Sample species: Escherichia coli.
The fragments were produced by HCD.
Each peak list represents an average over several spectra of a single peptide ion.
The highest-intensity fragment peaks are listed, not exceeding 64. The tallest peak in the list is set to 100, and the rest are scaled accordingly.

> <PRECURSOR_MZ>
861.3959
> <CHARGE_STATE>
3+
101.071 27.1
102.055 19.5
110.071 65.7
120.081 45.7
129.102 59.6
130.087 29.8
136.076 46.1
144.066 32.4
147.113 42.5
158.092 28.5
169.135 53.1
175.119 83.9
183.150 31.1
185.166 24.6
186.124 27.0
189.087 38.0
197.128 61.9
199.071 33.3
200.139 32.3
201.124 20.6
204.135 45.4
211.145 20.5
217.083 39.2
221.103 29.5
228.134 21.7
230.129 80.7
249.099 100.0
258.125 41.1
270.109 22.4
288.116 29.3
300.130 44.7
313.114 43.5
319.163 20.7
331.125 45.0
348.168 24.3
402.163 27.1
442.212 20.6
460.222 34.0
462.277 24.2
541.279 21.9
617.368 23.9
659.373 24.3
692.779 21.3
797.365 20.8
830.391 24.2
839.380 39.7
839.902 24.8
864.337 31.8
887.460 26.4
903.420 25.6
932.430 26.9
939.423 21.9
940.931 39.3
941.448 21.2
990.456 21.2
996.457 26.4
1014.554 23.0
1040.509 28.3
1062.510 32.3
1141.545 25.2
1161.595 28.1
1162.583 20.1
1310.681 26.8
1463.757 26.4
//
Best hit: DTNATAQGSVAESNATGNPVNLLDGK, carrying a potassium ion in place of a proton (+37.956 Da) at an undetermined site
Estimated probability: 0.90
Fragment ions:
m/z 101.071: imm Q
m/z 129.102: y1-H2O
m/z 130.087: y1-NH3
m/z 147.113: y1
m/z 186.124: y2-H2O
m/z 189.087: a2
m/z 199.071: b2-H2O
m/z 204.135: y2
m/z 217.083: b2
m/z 313.114: b3-H2O
m/z 319.163: y3
m/z 331.125: b3
m/z 402.163: b4
m/z 659.373: y6
m/z 903.420: y18-H2O^2+
m/z 932.430: y19-NH3^2+
m/z 996.457: y20-NH3^2+